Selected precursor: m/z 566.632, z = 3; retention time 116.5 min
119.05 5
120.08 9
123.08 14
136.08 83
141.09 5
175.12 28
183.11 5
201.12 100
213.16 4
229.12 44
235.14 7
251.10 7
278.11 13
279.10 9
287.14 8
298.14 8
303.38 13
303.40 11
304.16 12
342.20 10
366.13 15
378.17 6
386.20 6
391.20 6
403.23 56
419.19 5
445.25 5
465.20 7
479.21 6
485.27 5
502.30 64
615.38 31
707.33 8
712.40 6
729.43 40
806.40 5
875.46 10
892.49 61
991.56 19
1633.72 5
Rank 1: DLLSDYVYNLVVER (secure, 99%)
PTMs: none
Monoisotopic mass: 1696.8672 Da
Share of listed intensity explained: 88%
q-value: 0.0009
Protein match: Threonine--tRNA ligase (thrS, Q6M057)
Residues: 232-245
Species: Methanococcus maripaludis
Measured neutral mass: 1696.874 Da
Order not fixed by the main ion series: D1-L2, S4-Y6
Assignments:
* 136.08 = imm. Y
* 175.12 = y1
* 201.12 = a2
* 213.16 = LV internal
* 229.12 = b2
* 251.10 = DY-CO internal
* 278.11 = YN internal
* 279.10 = DY internal
* 287.14 = y2-NH3
* 304.16 = y2
* 342.20 = b3
* 366.13 = SDY internal
* 378.17 = DYV internal
* 386.20 = y3-NH3
* 391.20 = YNL internal
* 403.23 = y3
* 465.20 = SDYV internal
* 479.21 = LSDY internal
* 485.27 = y4-NH3
* 502.30 = y4
* 615.38 = y5
* 707.33 = b6
* 712.40 = y6-NH3
* 729.43 = y6
* 806.40 = b7
* 875.46 = y7-NH3
* 892.49 = y7
* 991.56 = y8

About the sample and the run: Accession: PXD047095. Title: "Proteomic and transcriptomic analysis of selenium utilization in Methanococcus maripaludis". The sample comes from Methanococcus maripaludis. The study asks which genes and proteins of the methanogenic archaeon Methanococcus maripaludis respond to selenium supply. Five replicate cultures grown with selenite (culture 0) were serially passaged eight times in selenium-free medium (cultures 1 to 8), and the proteome and transcriptome of selenium-adequate and selenium-depleted cells were compared. Selenium sources and putative transporter mutants were further tested with a reporter strain. Conditions of this sample: strain: JJ (DSM 2067); genome: CP026606; material: cells; medium: McSe medium. Proteolytic enzyme: trypsin. MS instrument: Q Exactive | fragmentation: HCD.